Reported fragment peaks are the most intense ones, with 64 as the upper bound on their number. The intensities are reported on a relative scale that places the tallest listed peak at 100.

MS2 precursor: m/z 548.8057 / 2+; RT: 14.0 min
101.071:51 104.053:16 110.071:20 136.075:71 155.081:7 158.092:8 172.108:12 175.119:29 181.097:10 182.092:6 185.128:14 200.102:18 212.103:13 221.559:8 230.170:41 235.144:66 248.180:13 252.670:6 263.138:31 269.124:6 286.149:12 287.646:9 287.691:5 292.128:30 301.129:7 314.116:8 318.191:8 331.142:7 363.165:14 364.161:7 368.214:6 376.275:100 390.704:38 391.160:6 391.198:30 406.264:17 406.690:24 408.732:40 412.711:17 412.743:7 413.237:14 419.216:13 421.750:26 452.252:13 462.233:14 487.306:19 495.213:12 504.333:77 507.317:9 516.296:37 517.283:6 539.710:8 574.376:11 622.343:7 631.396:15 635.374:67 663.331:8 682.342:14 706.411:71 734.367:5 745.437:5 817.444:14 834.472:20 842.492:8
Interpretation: VYQAMQK(+229.16), confident, 98%
PTMs: a TMT 6/10/11-plex tag on K7
Formula: C46[13C]4H82N11[15N]O13S
Bonds covered: 5 of 6
Protein's organism: Oceanidesulfovibrio marinus
Residues whose order the peaks leave open: V1-Y2
Fragment annotation: 376.28: y1 | 504.33: y2 | 635.37: y3 | 706.41: y4 | 834.47: y5 | 263.14: b2 | 391.20: b3 | 462.23: b4 | 487.31: y2-NH3 | 817.44: y5-NH3 | 235.14: a2 | 172.11: int(QA-CO) | 200.10: int(QA) | 292.13: int(YQ) | 331.14: int(QAM) | 363.17: int(YQA) | 101.07: imm(Q) | 104.05: imm(M) | 136.08: imm(Y) | 230.17: cleaved tag

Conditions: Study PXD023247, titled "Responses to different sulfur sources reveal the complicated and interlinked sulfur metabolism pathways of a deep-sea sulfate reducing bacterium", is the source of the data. Organism(s): Oceanidesulfovibrio marinus. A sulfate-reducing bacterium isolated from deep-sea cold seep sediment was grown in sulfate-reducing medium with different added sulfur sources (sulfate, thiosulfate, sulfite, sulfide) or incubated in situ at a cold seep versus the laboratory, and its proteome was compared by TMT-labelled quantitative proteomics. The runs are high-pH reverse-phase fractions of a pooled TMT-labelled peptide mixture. Conditions of this sample: run type: fraction series; strain: CS1; material: cells. For digestion, trypsin was used. These are HCD spectra acquired on Q Exactive Plus.